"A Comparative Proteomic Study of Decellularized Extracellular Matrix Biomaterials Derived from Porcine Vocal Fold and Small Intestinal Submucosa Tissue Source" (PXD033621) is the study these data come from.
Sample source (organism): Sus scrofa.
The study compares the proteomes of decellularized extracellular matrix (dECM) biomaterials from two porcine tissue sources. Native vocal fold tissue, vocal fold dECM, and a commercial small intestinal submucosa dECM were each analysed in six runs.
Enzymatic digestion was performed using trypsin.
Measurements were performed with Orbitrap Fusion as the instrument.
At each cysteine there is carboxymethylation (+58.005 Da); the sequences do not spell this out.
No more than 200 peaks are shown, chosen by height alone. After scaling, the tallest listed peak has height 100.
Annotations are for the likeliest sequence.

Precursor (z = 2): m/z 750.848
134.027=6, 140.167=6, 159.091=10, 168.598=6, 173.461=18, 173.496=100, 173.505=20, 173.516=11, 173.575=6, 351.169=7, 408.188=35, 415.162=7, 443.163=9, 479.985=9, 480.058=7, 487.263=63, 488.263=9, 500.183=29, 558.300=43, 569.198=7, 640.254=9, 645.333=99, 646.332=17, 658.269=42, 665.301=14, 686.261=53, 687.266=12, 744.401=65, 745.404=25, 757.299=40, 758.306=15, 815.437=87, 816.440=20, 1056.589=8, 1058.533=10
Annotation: y_5 487.26 | y_6 +A 558.30 | y_7 +S 645.33 | y_8 +V 744.40 | y_9 +A 815.44 | y_11 +GW 1058.53 | b_4 443.16 | b_5 +G 500.18 | b_6 +W 686.26 | b_7 +A 757.30 | a_4 415.16 | a_6 658.27 | immonium W 159.09 | y_5 isotope 488.26 | y_7 isotope 646.33 | b_6 isotope 687.27 | y_8 isotope 745.40 | b_7 isotope 758.31 | y_9 isotope 816.44
Proposed sequence: (-17.03)-QLGCGWAVSAPGSAR
Confidence in the match: 0.99
Mods: cyclisation to pyroglutamate on the N-terminus
Explained intensity: 71%
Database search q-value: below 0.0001
Residues the ladder does not order: Q1-C4, P11-R15